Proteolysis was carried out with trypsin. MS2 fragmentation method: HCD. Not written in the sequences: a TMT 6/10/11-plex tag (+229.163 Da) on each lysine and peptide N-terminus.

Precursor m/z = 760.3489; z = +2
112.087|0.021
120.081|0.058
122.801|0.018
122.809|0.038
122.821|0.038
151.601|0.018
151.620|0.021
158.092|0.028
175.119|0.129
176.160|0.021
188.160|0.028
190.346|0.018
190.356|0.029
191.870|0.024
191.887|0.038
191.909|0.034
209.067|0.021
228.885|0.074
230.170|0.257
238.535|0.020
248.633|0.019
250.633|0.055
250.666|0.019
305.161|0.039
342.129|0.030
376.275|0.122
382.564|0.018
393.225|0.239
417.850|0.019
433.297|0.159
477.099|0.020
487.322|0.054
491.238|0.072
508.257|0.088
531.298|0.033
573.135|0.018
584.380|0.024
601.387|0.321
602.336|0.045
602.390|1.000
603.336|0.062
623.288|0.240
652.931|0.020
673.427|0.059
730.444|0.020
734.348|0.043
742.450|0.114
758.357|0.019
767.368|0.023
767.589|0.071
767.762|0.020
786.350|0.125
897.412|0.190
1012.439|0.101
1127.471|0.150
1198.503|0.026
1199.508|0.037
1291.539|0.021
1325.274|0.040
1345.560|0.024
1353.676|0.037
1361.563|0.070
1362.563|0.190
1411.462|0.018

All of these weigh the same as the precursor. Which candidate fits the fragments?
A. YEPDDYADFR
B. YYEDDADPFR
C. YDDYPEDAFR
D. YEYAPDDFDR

Pick C, YDDYPEDAFR.

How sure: near certain
Explained peaks: y1 (175.12), y3 (393.23), y6 (734.35), y7 (897.41), b2 (508.26), b3 (623.29), b4 (786.35), b6 (1012.44), b7 (1127.47), b8 (1198.50), b9 (1345.56), y1-NH3 (158.09), y2-NH3 (305.16), a4 (758.36), PED internal (342.13), immonium R-NH3 (112.09), immonium F (120.08), intact tag (230.17), b8+i (1199.51)